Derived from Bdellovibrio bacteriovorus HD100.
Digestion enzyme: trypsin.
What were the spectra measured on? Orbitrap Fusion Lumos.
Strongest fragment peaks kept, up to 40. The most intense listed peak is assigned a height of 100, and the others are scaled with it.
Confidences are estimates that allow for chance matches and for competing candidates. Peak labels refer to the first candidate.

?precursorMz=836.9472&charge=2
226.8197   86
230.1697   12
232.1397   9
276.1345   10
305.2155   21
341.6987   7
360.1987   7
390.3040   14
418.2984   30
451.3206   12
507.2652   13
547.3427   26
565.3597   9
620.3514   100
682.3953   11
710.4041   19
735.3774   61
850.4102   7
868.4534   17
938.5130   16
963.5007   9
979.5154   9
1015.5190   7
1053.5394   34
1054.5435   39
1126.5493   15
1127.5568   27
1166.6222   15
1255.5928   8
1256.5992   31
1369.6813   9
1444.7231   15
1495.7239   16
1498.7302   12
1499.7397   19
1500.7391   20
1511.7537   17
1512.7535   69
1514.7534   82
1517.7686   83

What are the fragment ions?
232.1397: y2 +GR | 360.1987: y3 +Q | 507.2652: y4 +F | 620.3514: y5 +I | 735.3774: y6 +D | 850.4102: y7 +D | 1126.5493: y9 +YL | 1255.5928: y10 +E | 418.2984: b1 +[+304.2071]-L | 547.3427: b2 +E | 710.4041: b3 +Y | 938.5130: b5 +LD | 1053.5394: b6 +D | 1166.6222: b7 +I | 390.3040: a1 | 305.2155: cleaved tag | 1054.5435: b6 M+1

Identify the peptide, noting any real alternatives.
[+304.2071]-LEYLDDIFQGR
Estimated probability: 0.99
Alternatives: none found

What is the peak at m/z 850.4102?
You are looking at y7 at m/z 850.4102, which corresponds to the last 7 residues (DDIFQGR), charge 1+.

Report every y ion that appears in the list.
y2, y3, y4, y5, y6, y7, y9 and y10.